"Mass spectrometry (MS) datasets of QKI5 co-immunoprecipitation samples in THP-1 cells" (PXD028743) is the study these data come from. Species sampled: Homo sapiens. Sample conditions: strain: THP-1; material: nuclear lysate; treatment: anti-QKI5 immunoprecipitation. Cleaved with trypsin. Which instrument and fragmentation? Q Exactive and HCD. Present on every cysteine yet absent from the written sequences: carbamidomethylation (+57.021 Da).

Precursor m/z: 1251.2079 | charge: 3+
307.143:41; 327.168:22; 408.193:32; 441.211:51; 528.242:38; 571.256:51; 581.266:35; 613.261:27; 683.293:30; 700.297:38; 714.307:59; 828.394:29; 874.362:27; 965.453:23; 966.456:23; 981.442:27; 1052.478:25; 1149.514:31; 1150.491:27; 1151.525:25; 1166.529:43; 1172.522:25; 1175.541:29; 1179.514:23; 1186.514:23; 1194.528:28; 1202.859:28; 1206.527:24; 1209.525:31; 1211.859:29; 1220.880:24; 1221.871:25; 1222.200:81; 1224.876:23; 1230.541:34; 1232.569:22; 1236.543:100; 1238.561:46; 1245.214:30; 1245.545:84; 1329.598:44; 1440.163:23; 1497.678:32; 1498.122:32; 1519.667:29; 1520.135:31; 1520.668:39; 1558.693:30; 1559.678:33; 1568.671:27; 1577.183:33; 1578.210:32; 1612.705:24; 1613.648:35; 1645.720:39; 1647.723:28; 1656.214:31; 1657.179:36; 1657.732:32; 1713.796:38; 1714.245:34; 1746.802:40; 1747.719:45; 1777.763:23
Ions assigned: no assignments
Suggested sequence: not identified
Precursor neutral mass: 3750.602 Da